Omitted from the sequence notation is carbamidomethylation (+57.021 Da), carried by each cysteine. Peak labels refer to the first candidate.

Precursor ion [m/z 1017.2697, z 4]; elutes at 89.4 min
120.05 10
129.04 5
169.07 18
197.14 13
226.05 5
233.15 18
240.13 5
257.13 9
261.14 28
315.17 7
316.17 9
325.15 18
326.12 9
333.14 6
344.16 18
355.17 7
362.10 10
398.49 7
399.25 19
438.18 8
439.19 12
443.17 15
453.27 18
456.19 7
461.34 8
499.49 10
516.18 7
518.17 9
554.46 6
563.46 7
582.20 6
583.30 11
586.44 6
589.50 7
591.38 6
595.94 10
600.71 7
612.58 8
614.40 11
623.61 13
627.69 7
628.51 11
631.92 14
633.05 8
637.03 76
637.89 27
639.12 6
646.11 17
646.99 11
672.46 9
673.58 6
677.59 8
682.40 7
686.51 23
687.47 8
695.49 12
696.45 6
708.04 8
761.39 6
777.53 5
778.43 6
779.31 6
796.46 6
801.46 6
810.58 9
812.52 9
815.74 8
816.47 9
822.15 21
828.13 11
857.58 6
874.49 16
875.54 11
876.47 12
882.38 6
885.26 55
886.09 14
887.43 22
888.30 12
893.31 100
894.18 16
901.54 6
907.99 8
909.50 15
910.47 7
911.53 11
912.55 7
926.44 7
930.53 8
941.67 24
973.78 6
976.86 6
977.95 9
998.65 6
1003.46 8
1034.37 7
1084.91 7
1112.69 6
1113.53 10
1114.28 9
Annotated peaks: 333.14: y2, 810.58: y6, 998.65: y8, 1113.53: y9, 885.26: y16(2+), 893.31: y25(3+), 261.14: b2, 362.10: b3, 761.39: b7, 874.49: b8, 646.11: b12(2+), 695.49: b13(2+), 316.17: y2-NH3, 344.16: b3-H2O, 637.03: b12-H2O(2+), 233.15: a2, 443.17: b4-H2O or y3-H2O, 518.17: b5 or y4, 120.05: imm(F), 875.54: b8 isotope
What it could be: {"M[Oxidation]LTVGDKLPAFTVPVQQGTNALPAGETISDTSYEGKWK": 0.70, "M[Oxidation]LTVGDKLPAFTVPVQQGTNALPAGETLSDTSYEGKWK": 0.25}
Mass alone cannot separate the I and L versions.
Observed mass: 4065.050 Da

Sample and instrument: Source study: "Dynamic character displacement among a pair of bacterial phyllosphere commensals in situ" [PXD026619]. The study's record names Rhizobium sp. Leaf68 and Sphingomonas sp. Leaf257. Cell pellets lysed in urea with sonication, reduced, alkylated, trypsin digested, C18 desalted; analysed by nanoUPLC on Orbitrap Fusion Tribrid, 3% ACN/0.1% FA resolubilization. The sample was digested using trypsin. The measurements used Orbitrap Fusion as the mass spectrometer and HCD for fragmentation. Fragment m/z values are accurate only to about 0.5.